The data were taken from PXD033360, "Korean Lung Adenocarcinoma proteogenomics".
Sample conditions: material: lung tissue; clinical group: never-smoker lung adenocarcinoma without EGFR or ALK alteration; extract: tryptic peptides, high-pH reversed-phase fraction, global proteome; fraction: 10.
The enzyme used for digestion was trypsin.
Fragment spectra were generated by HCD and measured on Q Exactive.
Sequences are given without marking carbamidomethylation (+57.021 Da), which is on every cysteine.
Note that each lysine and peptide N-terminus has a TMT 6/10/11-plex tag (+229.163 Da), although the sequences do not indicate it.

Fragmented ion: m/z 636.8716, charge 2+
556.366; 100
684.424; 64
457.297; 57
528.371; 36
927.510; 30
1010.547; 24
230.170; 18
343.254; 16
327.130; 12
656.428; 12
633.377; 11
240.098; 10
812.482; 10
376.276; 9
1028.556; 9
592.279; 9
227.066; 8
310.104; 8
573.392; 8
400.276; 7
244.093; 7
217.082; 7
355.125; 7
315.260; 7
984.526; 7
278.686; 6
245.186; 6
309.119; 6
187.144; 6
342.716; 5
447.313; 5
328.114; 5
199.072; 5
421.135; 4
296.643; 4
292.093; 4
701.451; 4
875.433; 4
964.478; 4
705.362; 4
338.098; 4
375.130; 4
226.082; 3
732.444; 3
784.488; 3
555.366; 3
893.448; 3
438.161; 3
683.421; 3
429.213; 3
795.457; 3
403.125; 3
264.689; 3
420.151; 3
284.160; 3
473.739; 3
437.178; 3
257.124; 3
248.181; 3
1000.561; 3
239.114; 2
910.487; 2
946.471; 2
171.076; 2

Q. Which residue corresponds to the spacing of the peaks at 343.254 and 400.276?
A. Observed 57.022, residue mass 57.021, matched to glycine (G).

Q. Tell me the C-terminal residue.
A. L/I, leucine or isoleucine.

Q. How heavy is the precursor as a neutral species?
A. Neutral mass: 1271.729 Da; formula: (m/z − 1.00728) × 2.

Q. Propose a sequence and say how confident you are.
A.
- IGGVQQDTIL (confidence 0.99)

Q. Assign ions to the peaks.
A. 199.072 -> int. DT-H2O | 217.082 -> int. DT | 230.170 -> cleaved tag | 244.093 -> int. QD | 245.186 -> y2 | 257.124 -> int. QQ | 315.260 -> a1 | 343.254 -> b1 | 400.276 -> b2 | 457.297 -> b3 | 528.371 -> a4 | 556.366 -> b4 | 656.428 -> a5 | 684.424 -> b5 | 784.488 -> a6 | 795.457 -> b6-NH3 | 812.482 -> b6 | 910.487 -> b7-NH3 | 927.510 -> b7 | 1000.561 -> a8 | 1010.547 -> b8-H2O | 1028.556 -> b8

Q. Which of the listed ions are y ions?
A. y2.

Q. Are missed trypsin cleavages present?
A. Zero.